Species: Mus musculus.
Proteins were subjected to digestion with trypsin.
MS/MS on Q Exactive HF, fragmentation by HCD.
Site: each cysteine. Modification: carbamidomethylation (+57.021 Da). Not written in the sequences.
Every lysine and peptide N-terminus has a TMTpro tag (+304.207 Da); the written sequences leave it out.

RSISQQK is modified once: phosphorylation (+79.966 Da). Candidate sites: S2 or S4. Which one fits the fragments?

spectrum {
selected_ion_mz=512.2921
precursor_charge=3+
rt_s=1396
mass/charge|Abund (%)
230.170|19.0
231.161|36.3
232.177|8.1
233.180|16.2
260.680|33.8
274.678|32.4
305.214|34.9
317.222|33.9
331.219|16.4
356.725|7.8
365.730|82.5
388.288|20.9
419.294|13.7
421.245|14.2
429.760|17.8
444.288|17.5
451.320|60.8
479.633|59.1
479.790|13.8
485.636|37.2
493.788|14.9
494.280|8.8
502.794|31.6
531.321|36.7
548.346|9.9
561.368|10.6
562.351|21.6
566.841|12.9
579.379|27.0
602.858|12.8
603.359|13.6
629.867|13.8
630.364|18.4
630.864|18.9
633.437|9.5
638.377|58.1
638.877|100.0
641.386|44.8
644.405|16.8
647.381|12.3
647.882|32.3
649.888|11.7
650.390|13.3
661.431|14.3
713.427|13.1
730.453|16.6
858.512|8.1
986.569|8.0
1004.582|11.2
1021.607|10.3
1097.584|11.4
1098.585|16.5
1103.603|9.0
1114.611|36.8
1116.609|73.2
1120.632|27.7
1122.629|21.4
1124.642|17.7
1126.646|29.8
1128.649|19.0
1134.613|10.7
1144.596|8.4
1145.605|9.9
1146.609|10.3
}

The evidence from b2++ at 274.678, b3++ at 331.219 and b3+ at 661.431 fits S4 and not S2. The peptide is RSIS[Phospho]QQK; the site is S4.

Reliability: almost certain, 99%
Ions assigned: 231.161 b1++; 274.678 b2++; 305.214 intact tag; 331.219 b3++; 365.730 b4-H3PO4++; 429.760 b5-H3PO4++; 451.320 y1+; 479.633 parent-H3PO4+++; 493.788 b6-H3PO4++; 531.321 b2-NH3+; 548.346 b2+; 561.368 y2-H2O+; 562.351 y2-NH3+; 579.379 y2+; 633.437 a3+; 644.405 b3-NH3+; 661.431 b3+; 730.453 b4-H3PO4+; 858.512 b5-H3PO4+; 986.569 b6-H3PO4+